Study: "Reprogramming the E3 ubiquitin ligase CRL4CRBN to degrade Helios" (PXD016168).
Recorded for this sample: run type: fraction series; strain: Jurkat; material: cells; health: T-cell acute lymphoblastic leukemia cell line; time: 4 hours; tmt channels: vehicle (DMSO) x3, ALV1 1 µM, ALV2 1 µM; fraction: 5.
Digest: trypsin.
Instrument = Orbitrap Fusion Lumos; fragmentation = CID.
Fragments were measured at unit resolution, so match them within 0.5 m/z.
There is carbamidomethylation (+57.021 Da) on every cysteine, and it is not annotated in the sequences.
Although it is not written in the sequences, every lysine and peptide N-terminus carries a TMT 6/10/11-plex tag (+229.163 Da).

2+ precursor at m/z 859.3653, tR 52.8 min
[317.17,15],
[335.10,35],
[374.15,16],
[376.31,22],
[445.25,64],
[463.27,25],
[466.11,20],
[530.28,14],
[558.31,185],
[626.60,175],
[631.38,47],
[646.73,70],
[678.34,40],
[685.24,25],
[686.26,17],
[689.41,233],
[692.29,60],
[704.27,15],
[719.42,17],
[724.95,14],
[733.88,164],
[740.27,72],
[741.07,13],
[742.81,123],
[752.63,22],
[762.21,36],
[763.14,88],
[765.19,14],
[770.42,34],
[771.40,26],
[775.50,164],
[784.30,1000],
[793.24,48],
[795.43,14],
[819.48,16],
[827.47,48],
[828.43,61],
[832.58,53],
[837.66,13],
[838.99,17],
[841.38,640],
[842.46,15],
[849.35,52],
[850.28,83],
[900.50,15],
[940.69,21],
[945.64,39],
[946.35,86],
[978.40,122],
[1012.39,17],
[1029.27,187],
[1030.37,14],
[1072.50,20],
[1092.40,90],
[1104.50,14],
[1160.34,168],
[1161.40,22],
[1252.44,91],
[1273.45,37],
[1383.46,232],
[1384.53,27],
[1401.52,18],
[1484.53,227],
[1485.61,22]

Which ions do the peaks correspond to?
{"335.10": "y(3)", "466.11": "y(4)", "740.27": "y(6)", "1029.27": "y(8)", "1160.34": "y(9)", "1273.45": "y(10)", "374.15": "b(2)", "445.25": "b(3)", "558.31": "b(4)", "689.41": "b(5)", "849.35": "b(6)", "978.40": "b(7)", "1092.40": "b(8)", "1252.44": "b(9)", "1484.53": "b(11)", "1383.46": "b(10) or y(12)-H2O", "850.28": "parent-H2O^2", "741.07": "y(6)+i", "1030.37": "y(8)+i", "1161.40": "y(9)+i", "1485.61": "b(11)+i"}

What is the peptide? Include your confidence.
#1 SGAIMCENCMTTN, 99%

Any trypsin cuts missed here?
None.

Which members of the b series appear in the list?
b2, b3, b4, b5, b6, b7, b8, b9 and b11.

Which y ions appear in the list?
y3, y4, y6, y8, y9 and y10.